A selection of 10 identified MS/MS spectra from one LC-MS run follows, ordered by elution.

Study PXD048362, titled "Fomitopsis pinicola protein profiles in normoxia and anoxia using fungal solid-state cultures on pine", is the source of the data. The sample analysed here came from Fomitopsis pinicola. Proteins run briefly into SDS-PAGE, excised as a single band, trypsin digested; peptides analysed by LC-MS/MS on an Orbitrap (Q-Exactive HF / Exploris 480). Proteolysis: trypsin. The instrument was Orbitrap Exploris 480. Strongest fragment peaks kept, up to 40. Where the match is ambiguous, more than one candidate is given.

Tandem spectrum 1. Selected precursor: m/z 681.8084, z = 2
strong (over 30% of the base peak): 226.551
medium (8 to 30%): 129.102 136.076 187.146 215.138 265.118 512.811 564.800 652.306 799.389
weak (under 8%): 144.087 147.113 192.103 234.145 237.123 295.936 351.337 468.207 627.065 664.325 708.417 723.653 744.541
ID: YTANNFSATM(+15.99)AR (0.90)
PTMs: oxidation on M10; Explained intensity: 16%; Order not fixed by the main ion series: Y1-T2, A3-N5, S7-R12
What each peak is: Imm-Y (136.08); a2 (237.12); b2 (265.12); y6 (652.31); y7 (799.39)

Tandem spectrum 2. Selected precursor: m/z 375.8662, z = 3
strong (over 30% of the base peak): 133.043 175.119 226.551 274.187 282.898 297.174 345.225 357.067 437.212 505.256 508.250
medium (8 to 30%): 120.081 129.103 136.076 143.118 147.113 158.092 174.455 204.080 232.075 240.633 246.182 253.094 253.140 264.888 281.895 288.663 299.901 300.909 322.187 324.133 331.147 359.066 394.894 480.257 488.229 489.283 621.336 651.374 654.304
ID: ALHDALC(+57.02)AVR (0.99)
PTMs: carbamidomethylation on C7; Explained intensity: 52%; Order not fixed by the main ion series: A1-H3
What each peak is: Imm-C(cam) (133.04); y1-NH3 (158.09); y1 (175.12); C(+57.02)A-CO internal (204.08); C(+57.02)A internal (232.08); HD internal (253.09); y2 (274.19); b3 (322.19); HDA internal (324.13); y3 (345.23); b4 (437.21); a5 (480.26); y4-NH3 (488.23); y4 (505.26); b5 (508.25); b6 (621.34)

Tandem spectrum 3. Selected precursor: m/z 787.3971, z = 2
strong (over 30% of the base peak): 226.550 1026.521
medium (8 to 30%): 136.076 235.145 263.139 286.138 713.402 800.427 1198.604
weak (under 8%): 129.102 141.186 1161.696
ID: VYLGDPESPEAAGLR (0.90)
PTMs: none; Explained intensity: 50%; Protein match: Nuclear pore protein (FOMPIDRAFT_1051823, S8E3S0); Order not fixed by the main ion series: V1-Y2, L3-D5, P6-E7, P9-R15
What each peak is: Imm-Y (136.08); a2 (235.15); b2 (263.14); LGD internal (286.14); y7 (713.40); y8 (800.43); y10 (1026.52)

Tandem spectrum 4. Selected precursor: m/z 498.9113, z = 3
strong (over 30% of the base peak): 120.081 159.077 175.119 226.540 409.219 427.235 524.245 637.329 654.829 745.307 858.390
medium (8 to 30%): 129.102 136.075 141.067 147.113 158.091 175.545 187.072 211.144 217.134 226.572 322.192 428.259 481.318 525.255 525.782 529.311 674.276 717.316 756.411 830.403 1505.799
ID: DASERDAIIDSFR (0.99)
PTMs: none; Explained intensity: 57%; Order not fixed by the main ion series: D1-A2, S3-D6
What each peak is: Imm-F (120.08); y1-NH3 (158.09); a2 (159.08); y1 (175.12); b2 (187.07); y2 (322.19); y3 (409.22); y4 (524.25); y5 (637.33); y11²⁺ (654.83); b6 (674.28); a7 (717.32); b7 (745.31); a8 (830.40); b8 (858.39)

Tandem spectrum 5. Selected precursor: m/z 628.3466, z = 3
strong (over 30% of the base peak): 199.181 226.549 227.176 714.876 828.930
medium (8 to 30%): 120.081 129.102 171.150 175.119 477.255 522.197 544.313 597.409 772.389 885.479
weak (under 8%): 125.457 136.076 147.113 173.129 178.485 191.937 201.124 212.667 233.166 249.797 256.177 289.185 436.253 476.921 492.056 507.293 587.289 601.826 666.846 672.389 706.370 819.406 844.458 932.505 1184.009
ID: LLLDPEDVSLRDAATVR (0.90)
PTMs: none; Explained intensity: 57%; Order not fixed by the main ion series: P5-E6, V8-V16
What each peak is: SL-CO internal (173.13); y1 (175.12); a2 (199.18); SL internal (201.12); b2 (227.18); y2-H2O (256.18); y10²⁺ (544.31); y11²⁺ (601.83); y13-NH3²⁺ (706.37); y13²⁺ (714.88); y14²⁺ (772.39); y15²⁺ (828.93); y16²⁺ (885.48)

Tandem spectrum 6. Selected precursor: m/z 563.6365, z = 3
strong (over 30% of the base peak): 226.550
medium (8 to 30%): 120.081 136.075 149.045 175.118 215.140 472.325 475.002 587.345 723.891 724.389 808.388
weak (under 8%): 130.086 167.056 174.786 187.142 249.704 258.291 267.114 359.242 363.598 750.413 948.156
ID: ELSQRPDIYDLLAR (0.90)
PTMs: none; Explained intensity: 40%; Protein match: DNA replication licensing factor MCM4 (FOMPIDRAFT_141428, S8F3R6); Order not fixed by the main ion series: E1-L2, S3-I8, L12-A13
What each peak is: Imm-Y (136.08); y1 (175.12); a2 (215.14); y3 (359.24); y4 (472.33); y5 (587.35); y12²⁺ (723.89); y12²⁺+i (724.39); y6 (750.41); b7-H2O (808.39)

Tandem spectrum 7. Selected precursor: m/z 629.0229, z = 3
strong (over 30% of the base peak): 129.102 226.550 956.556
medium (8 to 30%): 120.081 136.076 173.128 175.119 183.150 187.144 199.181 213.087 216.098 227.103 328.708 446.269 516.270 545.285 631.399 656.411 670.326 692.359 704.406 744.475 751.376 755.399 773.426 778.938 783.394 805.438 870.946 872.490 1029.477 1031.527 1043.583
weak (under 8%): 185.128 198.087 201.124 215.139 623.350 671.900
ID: QSLSQSGLKPDLPFLVR (0.90)
PTMs: none; Explained intensity: 30%; Protein match: Homoserine dehydrogenase (FOMPIDRAFT_1118818, S8EBS9); Order not fixed by the main ion series: Q1-S2, S4-K9, P10-D11, P13-V16
What each peak is: Imm-F (120.08); y1 (175.12); b2-H2O (198.09); b2 (216.10); p-NH3³⁺ (623.35); y5 (631.40); b7-H2O (670.33); y6 (744.48); y14²⁺ (778.94); b8-H2O (783.39); y8 (956.56)

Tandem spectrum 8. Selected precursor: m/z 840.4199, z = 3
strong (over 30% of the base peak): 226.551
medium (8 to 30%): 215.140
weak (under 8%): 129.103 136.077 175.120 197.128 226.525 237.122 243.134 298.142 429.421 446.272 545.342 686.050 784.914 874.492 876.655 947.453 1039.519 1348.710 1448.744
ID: ELAEAIGSYHTDLNMDTLVTAVR (0.90)
PTMs: none; Explained intensity: 24%; Order not fixed by the main ion series: E1-L2, A3-H10, T11-M15, D16-L18, T20-V22
What each peak is: Imm-Y (136.08); y1 (175.12); a2 (215.14); b2 (243.13); y4 (446.27); y5 (545.34); y8 (874.49); y13 (1448.74)

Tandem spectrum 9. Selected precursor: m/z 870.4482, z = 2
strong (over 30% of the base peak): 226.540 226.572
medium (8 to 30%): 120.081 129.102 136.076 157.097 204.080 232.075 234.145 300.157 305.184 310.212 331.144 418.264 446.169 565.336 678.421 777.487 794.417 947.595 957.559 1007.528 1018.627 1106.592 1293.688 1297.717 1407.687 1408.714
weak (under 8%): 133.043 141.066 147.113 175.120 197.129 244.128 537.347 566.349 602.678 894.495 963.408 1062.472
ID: VGSTDDM(+15.99)AGLVIFLASK (0.99)
PTMs: oxidation on M7; Explained intensity: 33%; Protein match: NAD-binding protein (FOMPIDRAFT_152453, S8DQE6); Order not fixed by the main ion series: V1-G2, T4-M7, G9-L10
What each peak is: Imm-F (120.08); a2 (129.10); y1 (147.11); b2 (157.10); y2 (234.15); b3 (244.13); y3 (305.18); y4 (418.26); y5 (565.34); y6 (678.42); y7 (777.49); y9 (947.60); b10 (963.41); y10 (1018.63); b11 (1062.47)
Likely co-fragmented peptide: C(+57.02)AVDWVNVLYQSGAR, charge 2, m/z 869.42; its peaks: y1 (175.12); b2 (232.08); b3 (331.14); b4 (446.17); y7 (794.42); y9 (1007.53); y10 (1106.59)

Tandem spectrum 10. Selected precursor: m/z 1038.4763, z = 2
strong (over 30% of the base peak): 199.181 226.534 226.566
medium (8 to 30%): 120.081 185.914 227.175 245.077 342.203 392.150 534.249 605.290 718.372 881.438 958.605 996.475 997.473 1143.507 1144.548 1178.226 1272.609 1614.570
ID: LIDEFDAEFDYIANDGTK (0.90)
PTMs: none; Explained intensity: 36%; Protein match: Prolyl endopeptidase (FOMPIDRAFT_1035541, S8EF69); Order not fixed by the main ion series: E4-F9, N14-K18
What each peak is: Imm-F (120.08); a2 (199.18); b2 (227.18); b3 (342.20); y5 (534.25); y6 (605.29); y7 (718.37); y8 (881.44); y9 (996.48); y9+i (997.47)